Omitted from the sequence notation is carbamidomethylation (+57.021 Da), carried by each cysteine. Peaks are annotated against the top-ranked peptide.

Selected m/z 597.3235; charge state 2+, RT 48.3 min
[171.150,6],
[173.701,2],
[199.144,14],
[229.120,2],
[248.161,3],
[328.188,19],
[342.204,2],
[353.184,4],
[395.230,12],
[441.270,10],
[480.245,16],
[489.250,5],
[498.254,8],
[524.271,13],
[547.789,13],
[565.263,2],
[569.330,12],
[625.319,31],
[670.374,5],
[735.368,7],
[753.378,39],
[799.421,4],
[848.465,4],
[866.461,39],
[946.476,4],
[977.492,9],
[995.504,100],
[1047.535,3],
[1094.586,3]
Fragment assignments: none made
Likeliest peptide: not identified
Precursor neutral mass: 1192.632 Da

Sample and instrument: Proteolysis was carried out with trypsin. Precursors were fragmented using CID; instrument: Orbitrap Fusion Lumos.